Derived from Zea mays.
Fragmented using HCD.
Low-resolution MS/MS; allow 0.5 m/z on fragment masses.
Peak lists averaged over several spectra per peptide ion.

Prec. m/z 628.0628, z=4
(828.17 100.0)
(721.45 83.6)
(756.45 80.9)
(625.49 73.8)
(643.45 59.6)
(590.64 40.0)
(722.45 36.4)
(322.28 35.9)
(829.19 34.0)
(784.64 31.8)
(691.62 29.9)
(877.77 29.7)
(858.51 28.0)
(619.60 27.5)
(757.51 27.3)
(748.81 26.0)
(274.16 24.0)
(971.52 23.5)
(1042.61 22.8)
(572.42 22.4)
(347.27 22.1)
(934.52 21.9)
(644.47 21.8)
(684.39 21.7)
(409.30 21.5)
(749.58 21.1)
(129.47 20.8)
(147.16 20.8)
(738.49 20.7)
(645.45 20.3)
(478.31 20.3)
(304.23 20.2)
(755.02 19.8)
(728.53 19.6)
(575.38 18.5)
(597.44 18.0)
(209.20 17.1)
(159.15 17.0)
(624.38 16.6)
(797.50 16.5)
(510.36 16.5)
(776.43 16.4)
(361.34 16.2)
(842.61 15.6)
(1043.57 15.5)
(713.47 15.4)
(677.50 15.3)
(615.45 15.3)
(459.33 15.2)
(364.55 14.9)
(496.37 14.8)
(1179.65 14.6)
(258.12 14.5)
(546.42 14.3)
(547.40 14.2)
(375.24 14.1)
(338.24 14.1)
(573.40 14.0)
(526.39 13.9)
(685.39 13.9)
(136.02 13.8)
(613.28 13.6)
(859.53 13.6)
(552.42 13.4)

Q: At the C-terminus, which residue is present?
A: Lysine, symbol K.

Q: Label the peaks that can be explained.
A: 147.16 is y1 +K | 347.27 is y3 +AE | 510.36 is y4 +Y | 624.38 is y5 +N | 721.45 is y6 +P | 361.34 is y6^2 | 858.51 is y7 +H | 971.52 is y8 +L | 1042.61 is y9 +A | 1179.65 is y10 +H | 590.64 is y10^2 | 691.62 is y12^2 +MA | 748.81 is y13^2 +D | 784.64 is y14^2 +A | 828.17 is y15^2 +S | 877.77 is y16^2 +V | 322.28 is b3 +AIH | 409.30 is b4 +S | 496.37 is b5 +S | 643.45 is b6 +F | 756.45 is b7 +L | 304.23 is b3-18 | 478.31 is b5-18 | 738.49 is b7-18 | 136.02 is imm(Y) | 644.47 is b6 isotope | 722.45 is y6 isotope | 757.51 is b7 isotope | 859.53 is y7 isotope | 1043.57 is y9 isotope

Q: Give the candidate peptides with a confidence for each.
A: AIHSSFLVSADMAHALHPNYAEK
Estimated confidence: 99%
Not ruled out: nothing close